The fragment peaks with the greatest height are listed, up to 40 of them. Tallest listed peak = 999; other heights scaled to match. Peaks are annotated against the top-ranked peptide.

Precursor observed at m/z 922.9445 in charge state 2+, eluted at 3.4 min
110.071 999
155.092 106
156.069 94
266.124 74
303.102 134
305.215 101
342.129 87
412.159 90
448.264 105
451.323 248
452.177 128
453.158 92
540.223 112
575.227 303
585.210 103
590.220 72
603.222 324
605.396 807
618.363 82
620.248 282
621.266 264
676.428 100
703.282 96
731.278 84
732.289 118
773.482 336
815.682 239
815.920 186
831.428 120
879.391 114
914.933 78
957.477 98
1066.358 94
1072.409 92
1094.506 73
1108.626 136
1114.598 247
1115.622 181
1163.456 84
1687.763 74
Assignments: H immonium (110.07), int(HQ) (266.12), b2 (303.10), cleaved tag (305.22), int(PED) (342.13), y1 (451.32), a4 (575.23), b4-H2O (585.21), b4 (603.22), y3 (605.40), y4 (676.43), a5 (703.28), b5 (731.28), y5 (773.48), b8 (1072.41), y8 (1114.60)
Best candidate: [Acetyl]-MEYHQPEDPAPGK[TMTpro] 99%
Modifications: acetylation on the N-terminus and a TMTpro tag on K13
Calculated mass: 1843.8735 Da
Precursor error: +0.5 ppm
Intensity explained: 58%
Cleavages seen: 7 of 12
Order taken from the database: M1-E2, Y3-H4, P6-D8, P11-G12

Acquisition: This sample is of Homo sapiens origin. Sample details: run type: fraction series; material: spinal cord tissue; extract: high-pH reversed-phase peptide fraction; fraction: 28. Enzyme: trypsin. These are HCD spectra acquired on Orbitrap Astral.